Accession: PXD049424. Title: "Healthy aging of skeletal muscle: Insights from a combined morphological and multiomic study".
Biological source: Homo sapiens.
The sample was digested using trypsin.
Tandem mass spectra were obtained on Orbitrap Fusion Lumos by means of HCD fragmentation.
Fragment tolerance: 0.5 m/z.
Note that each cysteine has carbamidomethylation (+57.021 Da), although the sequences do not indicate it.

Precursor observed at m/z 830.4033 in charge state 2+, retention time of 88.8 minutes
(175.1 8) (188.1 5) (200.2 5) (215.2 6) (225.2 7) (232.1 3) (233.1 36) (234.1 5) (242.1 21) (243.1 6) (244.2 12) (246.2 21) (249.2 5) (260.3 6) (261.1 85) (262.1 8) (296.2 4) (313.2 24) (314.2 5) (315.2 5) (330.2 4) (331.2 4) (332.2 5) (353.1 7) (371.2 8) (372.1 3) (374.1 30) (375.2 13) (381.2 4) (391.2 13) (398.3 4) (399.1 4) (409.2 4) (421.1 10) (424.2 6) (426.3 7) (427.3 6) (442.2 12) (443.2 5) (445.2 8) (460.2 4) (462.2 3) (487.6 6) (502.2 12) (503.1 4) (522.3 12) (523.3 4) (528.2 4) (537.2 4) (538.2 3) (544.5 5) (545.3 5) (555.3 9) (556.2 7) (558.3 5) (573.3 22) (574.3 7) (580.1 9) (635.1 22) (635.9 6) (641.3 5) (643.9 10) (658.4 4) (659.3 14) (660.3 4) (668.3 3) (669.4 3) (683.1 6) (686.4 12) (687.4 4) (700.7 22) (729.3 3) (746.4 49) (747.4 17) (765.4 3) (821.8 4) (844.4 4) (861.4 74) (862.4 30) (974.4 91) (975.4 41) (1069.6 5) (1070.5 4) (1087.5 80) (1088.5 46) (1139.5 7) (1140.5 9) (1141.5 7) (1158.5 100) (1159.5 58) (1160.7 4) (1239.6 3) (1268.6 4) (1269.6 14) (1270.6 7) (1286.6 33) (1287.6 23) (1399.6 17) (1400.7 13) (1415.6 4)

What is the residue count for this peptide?
Length: 14 residues.

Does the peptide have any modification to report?
No, there is none to report.

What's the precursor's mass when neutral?
In daltons, 1658.792, from (m/z − 1.00728) × 2.

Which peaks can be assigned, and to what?
y10	1158.5
y8	974.4
b2	261.1
y9	1087.5
y7	861.4
y10 13C	1159.5
y6	746.4
y9 13C	1088.5
y8 13C	975.4
a2	233.1
y11	1286.6
b3	374.1
y7 13C	862.4
y11 13C	1287.6
y12^2	700.7
b5	573.3
y2	246.2
y6 13C	747.4
y12	1399.6
y11-17	1269.6
y5	659.3
y12 13C	1400.7
y3	375.2
y4	522.3
b6	686.4
b4	502.2
y11^2	643.9
y10^2	580.1
y10-18	1140.5
b5-18	555.3
y1	175.1
y11-17 13C	1270.6
b5 13C	574.3
y9-18	1069.6
a5	545.3
y5-18	641.3
b6 13C	687.4
y5 13C	660.3
y4 13C	523.3
b4 13C	503.1
y7-17	844.4
a6	658.4
b6-18	668.3
y6-17	729.3

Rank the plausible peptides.
MELQALIDSHFEAR [good, 90%]

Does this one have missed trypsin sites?
None were missed.